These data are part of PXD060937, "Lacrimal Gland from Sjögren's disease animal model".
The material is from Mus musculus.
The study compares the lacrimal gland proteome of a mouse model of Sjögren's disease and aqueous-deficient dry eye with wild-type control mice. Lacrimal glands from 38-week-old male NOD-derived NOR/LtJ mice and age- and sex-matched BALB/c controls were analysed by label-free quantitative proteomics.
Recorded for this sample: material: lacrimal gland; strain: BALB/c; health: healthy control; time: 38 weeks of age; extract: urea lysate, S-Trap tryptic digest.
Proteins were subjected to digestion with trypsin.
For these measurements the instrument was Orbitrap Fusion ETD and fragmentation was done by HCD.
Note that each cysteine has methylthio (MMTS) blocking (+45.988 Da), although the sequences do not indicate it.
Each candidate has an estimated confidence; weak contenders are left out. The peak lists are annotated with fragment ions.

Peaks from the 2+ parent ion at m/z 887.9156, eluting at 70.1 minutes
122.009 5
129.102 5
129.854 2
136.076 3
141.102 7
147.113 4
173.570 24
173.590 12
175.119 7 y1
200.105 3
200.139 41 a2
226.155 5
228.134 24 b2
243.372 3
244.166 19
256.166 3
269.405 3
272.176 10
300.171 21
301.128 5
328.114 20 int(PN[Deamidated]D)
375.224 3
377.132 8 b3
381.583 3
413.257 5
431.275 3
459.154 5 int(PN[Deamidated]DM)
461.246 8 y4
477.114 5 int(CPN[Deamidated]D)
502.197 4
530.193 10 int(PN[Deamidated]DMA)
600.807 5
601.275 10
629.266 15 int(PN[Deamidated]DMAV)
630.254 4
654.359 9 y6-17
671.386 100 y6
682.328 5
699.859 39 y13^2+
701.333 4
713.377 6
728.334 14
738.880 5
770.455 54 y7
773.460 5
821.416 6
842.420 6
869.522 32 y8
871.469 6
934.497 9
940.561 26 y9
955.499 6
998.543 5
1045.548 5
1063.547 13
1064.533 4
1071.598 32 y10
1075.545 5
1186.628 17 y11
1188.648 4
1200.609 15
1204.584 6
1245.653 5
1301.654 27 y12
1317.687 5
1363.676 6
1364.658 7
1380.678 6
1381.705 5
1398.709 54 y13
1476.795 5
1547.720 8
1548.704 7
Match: NICPN[Deamidated]DMAVVPITANR
Reliability: near certain
Modified residues: deamidation on N5
Chemical formula: C73H123N21O24S3
Calculated monoisotopic mass: 1773.8212 Da
Explained intensity: 60%
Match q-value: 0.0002
Precursor neutral mass: 1773.817 Da